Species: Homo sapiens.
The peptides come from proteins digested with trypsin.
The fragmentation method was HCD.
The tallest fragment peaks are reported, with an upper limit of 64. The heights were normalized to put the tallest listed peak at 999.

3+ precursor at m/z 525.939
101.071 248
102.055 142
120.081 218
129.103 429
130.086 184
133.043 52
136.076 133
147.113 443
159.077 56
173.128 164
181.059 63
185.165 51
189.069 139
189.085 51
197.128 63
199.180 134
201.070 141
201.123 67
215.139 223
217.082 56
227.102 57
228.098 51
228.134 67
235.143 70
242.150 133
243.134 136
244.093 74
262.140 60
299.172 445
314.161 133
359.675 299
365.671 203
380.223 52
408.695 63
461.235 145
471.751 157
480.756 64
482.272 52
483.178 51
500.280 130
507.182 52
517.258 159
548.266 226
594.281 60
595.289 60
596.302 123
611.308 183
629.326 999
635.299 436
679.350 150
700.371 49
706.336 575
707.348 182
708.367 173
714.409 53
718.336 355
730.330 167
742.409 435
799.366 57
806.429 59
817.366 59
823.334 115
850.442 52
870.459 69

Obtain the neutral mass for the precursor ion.
It comes to 1574.795 Da, via (m/z − 1.00728) × 3.

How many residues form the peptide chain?
It contains 14 residues.

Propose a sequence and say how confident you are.
ERTLELQASSAQDK
Chance of being right: 0.99

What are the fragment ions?
147.11: y1 | 262.14: y2 | 461.24: y4 | 548.27: y5 | 635.30: y6 | 706.34: y7 | 500.28: b4 | 629.33: b5 | 742.41: b6 | 129.10: y1-H2O | 130.09: y1-NH3 | 817.37: y8-NH3 | 408.70: y8-H2O++ | 482.27: b4-H2O | 611.31: b5-H2O | 102.06: a1 | 714.41: a6 | 159.08: internal-AS | 197.13: internal-TL-H2O | 215.14: internal-TL | 242.15: internal-LQ | 243.13: internal-LE | 244.09: internal-QD | 101.07: imm Q

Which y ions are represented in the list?
y1, y2, y4, y5, y6 and y7.

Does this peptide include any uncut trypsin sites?
1 (after R2).

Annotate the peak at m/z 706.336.
The ion y7 gives the peak at m/z 706.336; it corresponds to the last 7 residues (ASSAQDK), charge 1+.